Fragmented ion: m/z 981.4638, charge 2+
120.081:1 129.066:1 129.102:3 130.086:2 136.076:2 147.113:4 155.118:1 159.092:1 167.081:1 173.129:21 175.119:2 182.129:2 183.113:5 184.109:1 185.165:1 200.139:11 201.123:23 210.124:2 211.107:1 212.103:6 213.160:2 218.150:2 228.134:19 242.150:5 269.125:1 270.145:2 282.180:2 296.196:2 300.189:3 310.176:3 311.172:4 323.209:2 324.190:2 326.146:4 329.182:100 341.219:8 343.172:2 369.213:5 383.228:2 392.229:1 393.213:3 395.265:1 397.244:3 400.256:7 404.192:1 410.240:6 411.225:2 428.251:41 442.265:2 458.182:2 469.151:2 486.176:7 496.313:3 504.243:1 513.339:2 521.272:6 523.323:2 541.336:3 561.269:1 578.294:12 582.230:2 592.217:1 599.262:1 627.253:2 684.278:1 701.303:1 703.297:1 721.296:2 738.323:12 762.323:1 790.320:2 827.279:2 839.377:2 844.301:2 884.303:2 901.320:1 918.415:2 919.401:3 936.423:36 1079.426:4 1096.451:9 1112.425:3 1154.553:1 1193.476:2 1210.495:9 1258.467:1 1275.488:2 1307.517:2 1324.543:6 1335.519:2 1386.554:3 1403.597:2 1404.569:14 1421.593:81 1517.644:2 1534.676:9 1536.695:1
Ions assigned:
y1 147.113
y2 310.176
y4 521.272
y5 578.294
y6 738.323
y7 839.377
y8 936.423
y9 1096.451
y10 1210.495
y11 1324.543
y12 1421.593
y13 1534.676
b2 201.123
b3 329.182
b4 428.251
b5 541.336
y1-H2O 129.102
y1-NH3 130.086
y4-NH3 504.243
y5-NH3 561.269
y6-NH3 721.296
y8-H2O 918.415
y8-NH3 919.401
y9-NH3 1079.426
y10-NH3 1193.476
y11-NH3 1307.517
y12-NH3 1404.569
y13-NH3 1517.644
b2-H2O 183.113
b3-H2O 311.172
b4-H2O 410.240
b4-NH3 411.225
b5-H2O 523.323
a2 173.129
a4 400.256
a5 513.339
internal PN-CO 184.109
internal VL-CO 185.165
internal QV-CO 200.139
internal PN 212.103
internal VL 213.160
internal QV 228.134
internal IQ 242.150
internal GPN 269.125
internal PNN 326.146
internal IQV 341.219
internal PNNC[+57.0215] 486.176
internal PTC[+57.0215]GPN 627.253
internal PNNC[+57.0215]PT 684.278
immonium Y 136.076
Possible identities:
1. SIQVLPNNC[+57.0215]PTC[+57.0215]GPNYK, 99%
Elemental formula: C83H132N24O27S2
Intensity explained: 85%
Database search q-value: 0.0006

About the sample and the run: Organisms in this study: Spodoptera frugiperda and Trichoplusia ni. Recorded for this sample: strain: Sf21; material: cells; extract: tryptic peptides, high pH reversed-phase prefractionated; method: MaxQuant Andromeda peak list, HCD FTMS. Protease: trypsin. Charge deconvolution was applied to those fragments whose charge was readable.